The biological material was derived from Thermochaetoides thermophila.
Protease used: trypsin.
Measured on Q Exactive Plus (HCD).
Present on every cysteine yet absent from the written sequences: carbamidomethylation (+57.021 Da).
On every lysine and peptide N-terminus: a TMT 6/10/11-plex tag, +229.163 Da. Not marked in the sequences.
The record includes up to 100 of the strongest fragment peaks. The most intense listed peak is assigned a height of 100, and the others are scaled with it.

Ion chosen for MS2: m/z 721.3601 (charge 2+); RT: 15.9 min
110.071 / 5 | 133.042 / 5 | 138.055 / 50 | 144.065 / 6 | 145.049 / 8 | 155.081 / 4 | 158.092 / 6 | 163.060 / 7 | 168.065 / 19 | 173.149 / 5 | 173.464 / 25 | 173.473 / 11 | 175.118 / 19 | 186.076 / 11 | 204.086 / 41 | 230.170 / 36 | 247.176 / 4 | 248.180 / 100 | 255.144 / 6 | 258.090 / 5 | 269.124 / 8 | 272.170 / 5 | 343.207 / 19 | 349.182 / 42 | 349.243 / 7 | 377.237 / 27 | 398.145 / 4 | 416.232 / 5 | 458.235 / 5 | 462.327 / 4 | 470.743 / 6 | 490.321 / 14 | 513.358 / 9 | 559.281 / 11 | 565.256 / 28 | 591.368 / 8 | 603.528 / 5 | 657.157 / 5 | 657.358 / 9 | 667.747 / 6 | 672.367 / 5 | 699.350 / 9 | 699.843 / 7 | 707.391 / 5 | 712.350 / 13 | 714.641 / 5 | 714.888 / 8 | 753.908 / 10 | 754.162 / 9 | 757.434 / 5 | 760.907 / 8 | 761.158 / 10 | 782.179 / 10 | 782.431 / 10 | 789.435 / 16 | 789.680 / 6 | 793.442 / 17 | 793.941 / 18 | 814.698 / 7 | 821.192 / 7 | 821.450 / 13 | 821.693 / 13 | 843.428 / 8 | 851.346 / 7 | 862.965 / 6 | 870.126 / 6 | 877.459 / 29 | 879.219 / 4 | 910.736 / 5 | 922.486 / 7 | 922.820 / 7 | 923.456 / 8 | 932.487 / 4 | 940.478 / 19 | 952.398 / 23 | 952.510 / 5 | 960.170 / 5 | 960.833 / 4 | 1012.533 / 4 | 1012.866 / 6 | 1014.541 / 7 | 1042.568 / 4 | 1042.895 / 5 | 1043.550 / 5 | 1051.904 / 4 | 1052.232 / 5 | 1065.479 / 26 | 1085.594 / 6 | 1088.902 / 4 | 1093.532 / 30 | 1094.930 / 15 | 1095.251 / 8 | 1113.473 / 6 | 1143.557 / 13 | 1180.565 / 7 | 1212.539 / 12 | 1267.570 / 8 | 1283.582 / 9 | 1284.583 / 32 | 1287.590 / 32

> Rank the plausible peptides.
FITGNDTDSSR
Confidence: 99%

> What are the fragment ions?
* 349.182 = y3
* 230.170 = intact tag
* 1093.532 = b8
* 877.459 = b6
* 565.256 = y5
* 377.237 = b1
* 1065.479 = y10
* 952.398 = y9
* 175.118 = y1
* 490.321 = b2
* 712.350 = precursor-H2O 2+
* 591.368 = b3
* 851.346 = y8
* 1180.565 = b9
* 349.243 = a1
* 158.092 = y1-NH3
* 462.327 = a2

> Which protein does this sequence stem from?
Exocyst complex component Sec8 (CTHT_0061930, G0SE01, Chaetomium thermophilum), residues 821 to 831.

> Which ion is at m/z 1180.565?
m/z 1180.565 is b9: the first 9 residues (FITGNDTDS), charge 1+.

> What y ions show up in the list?
y1, y3, y5, y8, y9 and y10.